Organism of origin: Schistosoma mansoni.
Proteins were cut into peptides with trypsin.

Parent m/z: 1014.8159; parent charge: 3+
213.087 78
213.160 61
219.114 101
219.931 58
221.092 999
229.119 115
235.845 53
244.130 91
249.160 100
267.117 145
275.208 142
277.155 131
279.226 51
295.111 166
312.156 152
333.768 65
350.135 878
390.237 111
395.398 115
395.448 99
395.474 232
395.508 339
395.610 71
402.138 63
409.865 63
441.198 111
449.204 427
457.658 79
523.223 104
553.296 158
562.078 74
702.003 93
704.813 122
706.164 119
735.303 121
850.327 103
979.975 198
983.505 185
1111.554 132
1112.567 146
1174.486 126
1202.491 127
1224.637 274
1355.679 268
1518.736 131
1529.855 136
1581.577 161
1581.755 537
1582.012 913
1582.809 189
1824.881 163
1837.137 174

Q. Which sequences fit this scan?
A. GYEVIYMIDPVDEYMLQSLTEYDKK
Certainty: confident, 99%

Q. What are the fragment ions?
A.
221.092	b_2
350.135	b_3
449.204	b_4
1224.637	y_10
1355.679	y_11
979.975	y_16^2+
983.505	y_8
295.111	int(YM)
553.296	y_4
312.156	int(DPV)
267.117	int(YM-CO)
275.208	y_2
1111.554	y_9
1518.736	y_12
277.155	y_4^2+
735.303	int(PVDEYM)
229.119	int(EV)
441.198	int(PVDE)
390.237	y_3
523.223	int(YMID)
244.130	int(DK)
213.087	int(DP)
213.160	int(VI)

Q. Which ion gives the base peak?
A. The signal at m/z 221.092 corresponds to b_2, namely the first 2 residues (GY), charge 1+.

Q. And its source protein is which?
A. HATPase_c domain-containing protein (A0A5K4FAB9), residues 554 to 578; number of other genes with the same peptide: 2.

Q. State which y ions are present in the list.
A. y2, y3, y4, y8, y9, y10, y11, y12 and y16.

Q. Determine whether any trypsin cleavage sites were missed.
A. The number of missed sites is 1: after K24.